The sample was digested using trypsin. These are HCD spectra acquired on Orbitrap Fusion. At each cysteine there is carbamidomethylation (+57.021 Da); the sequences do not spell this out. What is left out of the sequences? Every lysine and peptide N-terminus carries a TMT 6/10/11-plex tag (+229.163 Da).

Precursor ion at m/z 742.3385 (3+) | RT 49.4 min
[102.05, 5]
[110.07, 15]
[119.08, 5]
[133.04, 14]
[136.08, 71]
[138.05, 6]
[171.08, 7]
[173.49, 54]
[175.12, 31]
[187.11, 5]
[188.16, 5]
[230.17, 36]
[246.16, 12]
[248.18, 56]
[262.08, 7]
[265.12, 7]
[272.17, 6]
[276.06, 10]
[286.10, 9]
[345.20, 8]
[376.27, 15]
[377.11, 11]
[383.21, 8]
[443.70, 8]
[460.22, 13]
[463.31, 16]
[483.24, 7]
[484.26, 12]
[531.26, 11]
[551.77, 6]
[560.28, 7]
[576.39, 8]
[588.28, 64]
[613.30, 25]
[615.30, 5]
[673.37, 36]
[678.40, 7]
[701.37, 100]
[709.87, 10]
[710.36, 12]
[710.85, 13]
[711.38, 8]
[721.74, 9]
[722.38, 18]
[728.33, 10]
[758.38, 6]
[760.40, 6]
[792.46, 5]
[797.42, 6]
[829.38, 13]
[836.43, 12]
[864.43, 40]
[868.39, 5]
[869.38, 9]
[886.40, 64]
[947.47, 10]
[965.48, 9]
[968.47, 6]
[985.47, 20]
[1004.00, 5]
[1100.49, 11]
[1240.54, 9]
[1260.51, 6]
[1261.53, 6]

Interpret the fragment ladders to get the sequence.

The precursor is at m/z 742.3385, its charge is 3+, and its neutral mass is 2223.994 Da.

Series: y; read from: C-terminus; start: water plus a proton (19.018):
y1 175.12: +156.10 = R
y2 246.16: +71.04 = A
y3 383.21: +137.05 = H
y4 484.26: +101.05 = T
y5 613.30: +129.04 = E
y6 728.33: +115.03 = D
y7 829.38: +101.05 = T
y8 886.40: +57.02 = G
y9 985.47: +99.07 = V
y10 1100.49: +115.02 = D
Delta (MH+ - last y): 1124.51 = a gap, not read here

b ladder, read from the N-terminal end, beginning with a proton (1.007):
b1 345.20: +344.19 = D with the terminal +229.16
b2 460.22: +115.02 = D
b3 531.26: +71.04 = A
b4 588.28: +57.02 = G
b5 701.37: +113.09 = L/I
b6 864.43: +163.06 = Y
b7 965.48: +101.05 = T
b9 1240.54: +275.06 = perhaps C(+57.02) + D (order unknown)

Across the two ladders, b 965.48 to the complement of y 1100.49: 160.04 = C(+57.02)

The matched sequence, DDAGLYTCDVGTDETHAR, has a theoretical mass of 2223.991 Da. The mass differences alone cannot distinguish L from I.

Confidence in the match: 99%
Assigned peaks: Imm-E 102.05, Imm-H 110.07, Imm-C(cam) 133.04, Imm-Y 136.08, y1+ 175.12, tag ion 230.17, y2+ 246.16, int(TC) 262.08, int(YT) 265.12, int(CD) 276.06, b1+ 345.20, int(TCD) 377.11, y3+ 383.21, y8++ 443.70, b2+ 460.22, y4+ 484.26, b3+ 531.26, a4+ 560.28, b4+ 588.28, y5+ 613.30, a5+ 673.37, b5+ 701.37, y6+ 728.33, y7+ 829.38, a6+ 836.43, b6+ 864.43, y8-H2O+ 868.39, y8+ 886.40, b7-H2O+ 947.47, b7+ 965.48, y9+ 985.47, y10+ 1100.49, b9+ 1240.54